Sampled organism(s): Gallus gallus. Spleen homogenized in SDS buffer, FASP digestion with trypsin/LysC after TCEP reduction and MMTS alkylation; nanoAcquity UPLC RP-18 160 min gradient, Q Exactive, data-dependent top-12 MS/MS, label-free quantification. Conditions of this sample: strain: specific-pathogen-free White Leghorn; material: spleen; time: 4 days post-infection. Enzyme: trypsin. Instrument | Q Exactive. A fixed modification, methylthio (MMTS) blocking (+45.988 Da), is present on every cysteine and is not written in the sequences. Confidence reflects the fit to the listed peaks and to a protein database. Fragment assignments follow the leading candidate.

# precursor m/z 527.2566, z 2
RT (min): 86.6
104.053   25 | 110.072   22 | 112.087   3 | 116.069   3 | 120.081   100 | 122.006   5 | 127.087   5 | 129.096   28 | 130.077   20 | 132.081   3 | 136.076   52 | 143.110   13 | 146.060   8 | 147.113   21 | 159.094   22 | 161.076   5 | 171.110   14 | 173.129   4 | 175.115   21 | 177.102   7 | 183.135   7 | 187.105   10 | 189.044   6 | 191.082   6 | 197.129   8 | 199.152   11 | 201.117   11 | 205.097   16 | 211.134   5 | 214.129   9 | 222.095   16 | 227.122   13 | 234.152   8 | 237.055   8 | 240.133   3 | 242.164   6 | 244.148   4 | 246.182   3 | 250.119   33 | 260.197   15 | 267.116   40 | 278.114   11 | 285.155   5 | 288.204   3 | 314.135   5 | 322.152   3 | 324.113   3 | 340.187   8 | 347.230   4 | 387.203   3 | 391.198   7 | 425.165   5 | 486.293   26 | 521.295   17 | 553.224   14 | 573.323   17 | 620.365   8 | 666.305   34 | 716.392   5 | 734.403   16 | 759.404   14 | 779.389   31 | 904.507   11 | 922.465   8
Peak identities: y1 = 147.11, y2 = 260.20, y4 = 486.29, y5 = 573.32, y6 = 759.40, y7 = 922.47, a2 = 267.12, int(SPE) = 314.14, int(PEL) = 340.19, imm. M = 104.05, imm. Y = 136.08, imm. W = 159.09
Peptide matches:
  MYWSPELK (99%)
Elemental formula: C50H72N10O13S | Share of listed intensity explained: 29% | Cleavages seen: 6 of 7 | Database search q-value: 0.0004
Likely co-fragmented peptide: FGLNVSSLSK, charge 2, m/z 526.29; its peaks: b2 = 205.10, y3 = 347.23, y5 = 521.30, y6 = 620.37, y7 = 734.40, y9 = 904.51